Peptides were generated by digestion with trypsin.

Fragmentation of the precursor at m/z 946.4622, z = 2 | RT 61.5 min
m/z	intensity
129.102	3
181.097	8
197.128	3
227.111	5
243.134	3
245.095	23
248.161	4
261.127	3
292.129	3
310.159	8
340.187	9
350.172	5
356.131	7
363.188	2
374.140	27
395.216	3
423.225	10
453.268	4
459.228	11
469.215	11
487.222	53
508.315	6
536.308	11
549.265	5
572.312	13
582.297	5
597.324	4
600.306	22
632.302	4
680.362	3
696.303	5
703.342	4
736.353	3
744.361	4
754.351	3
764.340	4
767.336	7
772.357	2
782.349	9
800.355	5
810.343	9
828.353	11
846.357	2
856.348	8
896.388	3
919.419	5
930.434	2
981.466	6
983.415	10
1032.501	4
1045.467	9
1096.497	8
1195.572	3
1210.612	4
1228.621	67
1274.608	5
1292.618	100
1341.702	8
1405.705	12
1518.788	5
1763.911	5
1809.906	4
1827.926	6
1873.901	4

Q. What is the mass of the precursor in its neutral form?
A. First m/z − 1.00728, then × 2: 1890.910 Da.

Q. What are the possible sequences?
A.
1. M[+15.9949]PELIPVLSEAM[+15.9949]WDTK | 0.98

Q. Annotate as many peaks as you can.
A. y1-H2O (129.102), b2-CH4SO (181.097), int PV (197.128), int EL (243.134), b2 (245.095), y2 (248.161), int PEL (340.187), b3-H2O (356.131), y3 (363.188), b3 (374.140), b4-CH4SO (423.225), int PELI (453.268), a4 (459.228), b4-H2O (469.215), b4 (487.222), b5-CH4SO (536.308), y4 (549.265), a5 (572.312), b5-H2O (582.297), int PVLSEA (597.324), b5 (600.306), y5-CH4SO (632.302), y5 (696.303), y6-CH4SO (703.342), y6 (767.336), y7 (896.388), y8-CH4SO (919.419), y8 (983.415), y9-CH4SO (1032.501), y9 (1096.497), y10 (1195.572), y11-CH4SO (1228.621), y11-H2O (1274.608), y11 (1292.618), y12-CH4SO (1341.702), y12 (1405.705), y13 (1518.788)

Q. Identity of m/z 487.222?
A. m/z 487.222 corresponds to b4, i.e. the first 4 residues (MPEL), charge 1+.

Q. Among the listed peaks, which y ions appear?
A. y2, y3, y4, y5, y6, y7, y8, y9, y10, y11, y12 and y13.